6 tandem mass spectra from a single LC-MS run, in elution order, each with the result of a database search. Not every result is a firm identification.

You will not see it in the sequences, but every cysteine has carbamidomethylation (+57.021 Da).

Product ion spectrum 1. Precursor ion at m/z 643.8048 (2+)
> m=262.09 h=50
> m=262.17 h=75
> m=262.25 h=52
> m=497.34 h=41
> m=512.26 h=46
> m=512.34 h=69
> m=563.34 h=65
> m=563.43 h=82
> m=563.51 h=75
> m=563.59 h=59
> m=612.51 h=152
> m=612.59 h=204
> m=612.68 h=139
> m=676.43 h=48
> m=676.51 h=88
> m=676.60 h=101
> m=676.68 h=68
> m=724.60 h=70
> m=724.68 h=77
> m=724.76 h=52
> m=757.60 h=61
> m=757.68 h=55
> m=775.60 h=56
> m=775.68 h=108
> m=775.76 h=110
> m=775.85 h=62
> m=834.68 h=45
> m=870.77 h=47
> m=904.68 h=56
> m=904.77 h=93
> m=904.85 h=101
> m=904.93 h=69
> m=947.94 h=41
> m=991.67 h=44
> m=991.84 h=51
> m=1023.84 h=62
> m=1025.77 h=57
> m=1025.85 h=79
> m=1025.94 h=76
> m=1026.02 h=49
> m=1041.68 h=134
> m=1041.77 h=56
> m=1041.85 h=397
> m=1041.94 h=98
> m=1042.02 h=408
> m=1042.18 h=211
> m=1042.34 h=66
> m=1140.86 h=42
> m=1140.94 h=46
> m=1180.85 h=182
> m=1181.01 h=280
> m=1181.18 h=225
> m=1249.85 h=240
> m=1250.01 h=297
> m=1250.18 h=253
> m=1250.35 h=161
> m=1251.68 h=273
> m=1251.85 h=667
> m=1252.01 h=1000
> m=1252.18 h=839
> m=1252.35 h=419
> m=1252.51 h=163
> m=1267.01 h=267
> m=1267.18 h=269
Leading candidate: MNHEVLSVDDK
ID confidence: moderate, 75%
Ions assigned:
ion	m/z
y2	262.25
b4	512.34
y5	563.43
y6	676.60
b6	724.68
y7-18	757.60
y7	775.76
y8	904.85
y9-18	1023.84
b9	1025.85
y9	1042.02
b10	1140.94

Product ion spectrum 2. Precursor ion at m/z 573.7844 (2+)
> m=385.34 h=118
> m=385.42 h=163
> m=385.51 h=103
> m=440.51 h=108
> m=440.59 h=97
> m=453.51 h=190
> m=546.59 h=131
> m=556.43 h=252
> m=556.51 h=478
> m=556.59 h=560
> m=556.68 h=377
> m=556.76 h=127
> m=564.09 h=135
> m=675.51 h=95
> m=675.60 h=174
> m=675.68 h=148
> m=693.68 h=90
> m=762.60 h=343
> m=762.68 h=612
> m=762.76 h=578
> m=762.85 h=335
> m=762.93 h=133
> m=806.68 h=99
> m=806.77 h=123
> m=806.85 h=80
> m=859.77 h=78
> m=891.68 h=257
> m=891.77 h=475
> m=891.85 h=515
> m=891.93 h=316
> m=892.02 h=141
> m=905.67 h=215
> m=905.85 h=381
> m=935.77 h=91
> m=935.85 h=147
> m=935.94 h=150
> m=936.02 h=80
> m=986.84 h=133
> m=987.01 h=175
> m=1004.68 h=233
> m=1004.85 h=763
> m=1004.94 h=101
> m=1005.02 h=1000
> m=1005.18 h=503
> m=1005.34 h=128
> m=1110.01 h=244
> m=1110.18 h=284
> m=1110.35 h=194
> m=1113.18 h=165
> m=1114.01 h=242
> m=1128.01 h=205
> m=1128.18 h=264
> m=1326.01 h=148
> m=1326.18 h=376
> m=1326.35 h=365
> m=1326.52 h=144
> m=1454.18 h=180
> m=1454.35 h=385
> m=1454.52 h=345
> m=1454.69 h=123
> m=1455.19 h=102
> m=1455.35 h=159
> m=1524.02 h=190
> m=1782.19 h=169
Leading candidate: AAIESEEELR
ID confidence: moderate, 65%
Ions assigned:
ion	m/z
b4	385.42
y4	546.59
y5	675.60
y6	762.68
b8	859.77
y7	891.85
y8-18	986.84
y8	1004.85

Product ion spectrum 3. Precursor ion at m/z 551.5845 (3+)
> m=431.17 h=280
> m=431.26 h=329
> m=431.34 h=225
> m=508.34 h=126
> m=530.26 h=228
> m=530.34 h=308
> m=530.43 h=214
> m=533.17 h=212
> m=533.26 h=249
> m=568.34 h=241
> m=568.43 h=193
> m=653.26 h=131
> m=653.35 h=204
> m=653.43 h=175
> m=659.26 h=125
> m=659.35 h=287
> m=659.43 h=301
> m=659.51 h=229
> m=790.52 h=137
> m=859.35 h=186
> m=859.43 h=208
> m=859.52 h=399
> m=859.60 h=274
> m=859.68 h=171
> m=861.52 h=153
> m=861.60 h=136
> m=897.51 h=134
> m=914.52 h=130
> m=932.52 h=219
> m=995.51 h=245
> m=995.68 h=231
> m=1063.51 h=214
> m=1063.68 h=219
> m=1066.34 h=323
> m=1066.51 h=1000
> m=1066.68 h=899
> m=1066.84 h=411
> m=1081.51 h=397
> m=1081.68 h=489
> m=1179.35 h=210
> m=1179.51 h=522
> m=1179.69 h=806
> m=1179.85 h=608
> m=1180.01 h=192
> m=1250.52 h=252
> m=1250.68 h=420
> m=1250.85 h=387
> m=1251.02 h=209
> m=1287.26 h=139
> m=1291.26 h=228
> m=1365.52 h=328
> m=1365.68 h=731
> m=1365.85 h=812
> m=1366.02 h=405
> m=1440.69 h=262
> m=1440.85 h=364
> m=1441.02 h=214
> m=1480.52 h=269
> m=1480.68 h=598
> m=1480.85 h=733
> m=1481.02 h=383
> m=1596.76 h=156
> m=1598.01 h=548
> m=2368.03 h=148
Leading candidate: DGDDALAVDREDFSK
ID confidence: weak, 40%
Ions assigned:
ion	m/z
y8	995.51
y9	1066.51
y10	1179.69
y11	1250.68
y12	1365.85
y13	1480.85

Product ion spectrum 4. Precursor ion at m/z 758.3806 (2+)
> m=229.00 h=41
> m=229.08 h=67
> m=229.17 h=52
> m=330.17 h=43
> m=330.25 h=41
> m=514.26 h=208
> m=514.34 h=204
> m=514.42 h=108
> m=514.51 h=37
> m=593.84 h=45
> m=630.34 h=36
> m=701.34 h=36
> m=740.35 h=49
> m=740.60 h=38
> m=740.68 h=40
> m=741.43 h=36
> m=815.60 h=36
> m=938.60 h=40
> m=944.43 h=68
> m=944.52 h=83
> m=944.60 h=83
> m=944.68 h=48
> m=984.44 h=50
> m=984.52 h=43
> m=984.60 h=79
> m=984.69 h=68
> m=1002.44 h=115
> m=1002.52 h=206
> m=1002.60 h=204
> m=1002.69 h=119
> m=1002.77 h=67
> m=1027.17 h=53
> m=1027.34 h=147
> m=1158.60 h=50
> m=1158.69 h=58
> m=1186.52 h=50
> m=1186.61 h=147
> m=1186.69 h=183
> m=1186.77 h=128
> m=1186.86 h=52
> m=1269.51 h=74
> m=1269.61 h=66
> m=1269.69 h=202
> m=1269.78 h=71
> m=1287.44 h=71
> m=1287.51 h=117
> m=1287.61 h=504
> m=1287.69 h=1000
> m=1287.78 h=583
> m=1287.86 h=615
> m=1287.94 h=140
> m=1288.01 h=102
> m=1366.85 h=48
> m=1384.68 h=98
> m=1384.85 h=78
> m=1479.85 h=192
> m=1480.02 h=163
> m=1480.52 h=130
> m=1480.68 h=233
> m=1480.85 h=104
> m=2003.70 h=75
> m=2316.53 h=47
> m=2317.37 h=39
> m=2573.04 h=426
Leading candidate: SGGGVRPGFEGGQTPL
ID confidence: strong, 90%
Ions assigned:
ion	m/z
y2	229.08
b6	514.26
b13^2	593.84
y7	701.34
b9	815.60
b10	944.52
y10	1002.52
b13	1186.69
b14-18	1269.69
b14	1287.69
b15-18	1366.85
b15	1384.68

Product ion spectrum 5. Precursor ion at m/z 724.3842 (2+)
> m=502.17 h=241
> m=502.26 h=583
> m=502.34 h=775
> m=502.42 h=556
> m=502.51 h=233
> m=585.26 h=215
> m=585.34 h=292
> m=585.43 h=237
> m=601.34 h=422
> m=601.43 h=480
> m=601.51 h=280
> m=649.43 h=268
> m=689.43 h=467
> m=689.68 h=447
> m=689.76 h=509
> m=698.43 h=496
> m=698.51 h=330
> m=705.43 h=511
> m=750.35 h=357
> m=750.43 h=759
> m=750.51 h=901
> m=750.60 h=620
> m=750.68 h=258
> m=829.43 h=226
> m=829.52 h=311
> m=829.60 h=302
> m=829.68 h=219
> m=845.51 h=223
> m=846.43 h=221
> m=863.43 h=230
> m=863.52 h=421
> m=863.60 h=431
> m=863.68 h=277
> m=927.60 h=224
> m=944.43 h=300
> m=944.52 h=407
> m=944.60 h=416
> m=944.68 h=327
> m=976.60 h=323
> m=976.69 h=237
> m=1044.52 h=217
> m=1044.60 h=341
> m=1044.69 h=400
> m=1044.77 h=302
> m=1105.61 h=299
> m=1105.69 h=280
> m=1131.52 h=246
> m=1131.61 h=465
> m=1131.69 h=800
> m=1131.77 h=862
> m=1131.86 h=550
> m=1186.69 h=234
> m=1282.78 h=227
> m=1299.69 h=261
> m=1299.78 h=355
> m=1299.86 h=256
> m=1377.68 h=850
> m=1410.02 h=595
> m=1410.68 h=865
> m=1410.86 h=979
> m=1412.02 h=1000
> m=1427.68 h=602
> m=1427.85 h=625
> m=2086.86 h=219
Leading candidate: DNIELITNSTISK
ID confidence: strong, 85%
Ions assigned:
ion	m/z
b5	585.34
y6	649.43
b6	698.43
y7	750.51
y8-18	845.51
y8	863.60
y9	976.60
y10	1105.61
a11	1186.69

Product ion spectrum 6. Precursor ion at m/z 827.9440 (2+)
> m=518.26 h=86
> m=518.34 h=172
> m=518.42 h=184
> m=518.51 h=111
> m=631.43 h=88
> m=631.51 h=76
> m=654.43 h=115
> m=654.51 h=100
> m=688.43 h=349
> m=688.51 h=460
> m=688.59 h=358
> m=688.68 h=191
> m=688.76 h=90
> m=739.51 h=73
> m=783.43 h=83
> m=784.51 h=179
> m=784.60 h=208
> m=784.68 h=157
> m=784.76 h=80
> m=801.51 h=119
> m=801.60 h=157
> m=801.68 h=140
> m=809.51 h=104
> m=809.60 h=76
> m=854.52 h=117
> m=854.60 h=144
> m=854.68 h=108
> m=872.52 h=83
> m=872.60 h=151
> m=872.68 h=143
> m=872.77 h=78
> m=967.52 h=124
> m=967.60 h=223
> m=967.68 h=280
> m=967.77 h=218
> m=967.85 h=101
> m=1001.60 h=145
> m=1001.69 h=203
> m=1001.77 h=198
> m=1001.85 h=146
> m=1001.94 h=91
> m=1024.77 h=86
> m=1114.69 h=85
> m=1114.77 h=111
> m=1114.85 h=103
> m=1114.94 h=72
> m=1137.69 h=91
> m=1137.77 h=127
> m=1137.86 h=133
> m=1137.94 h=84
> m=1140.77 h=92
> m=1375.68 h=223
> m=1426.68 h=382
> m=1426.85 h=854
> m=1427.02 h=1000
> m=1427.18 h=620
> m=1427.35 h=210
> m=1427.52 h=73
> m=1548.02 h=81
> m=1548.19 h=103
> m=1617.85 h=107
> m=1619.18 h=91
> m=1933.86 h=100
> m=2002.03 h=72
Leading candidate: IDPSQIEAIGITNQR
ID confidence: strong, 90%
Ions assigned:
ion	m/z
y4	518.42
y5	631.43
b6	654.43
y6	688.51
b7	783.43
y7-17	784.60
y7	801.60
b8	854.60
y8	872.60
b9	967.68
y9	1001.69
b10	1024.77
y10	1114.77
b11	1137.86
y13	1427.02

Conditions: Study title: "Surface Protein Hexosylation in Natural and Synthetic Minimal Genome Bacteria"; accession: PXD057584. Species listed for the study: Mycoplasmoides genitalium G37 and Mycoplasma mycoides subsp. capri str. GM12. The study tests whether the surface protein hexosylation system, which uses hexoses cleaved from exogenous oligosaccharides, is conserved in minimal-genome mycoplasmas, including the synthetic minimal bacterium JCVI-Syn3A. Membrane-enriched proteins were digested and analysed by LC-MS/MS to find hexosylated peptides and sites. Stationary-phase cells grown in SP4 with maltose, PBS-washed, osmotically lysed, membranes pelleted at 36,000 x g; Rapigest, reduction/alkylation, trypsin/Lys-C digest, C18 cleanup; nanoLC C18 on Orbitrap Velos Pro, top-18 CID DDA. Recorded for this sample: strain: JCVI-Syn3A; material: membrane-enriched cell fraction; genotype: synthetic minimal genome; medium: SP4 medium with 3 mg/mL maltose; time: stationary phase; extract: trypsin/Lys-C digest, C18 cleanup. The protease used was trypsin. Run on LTQ Orbitrap Velos Pro. Low-resolution MS/MS; allow 0.5 m/z on fragment masses.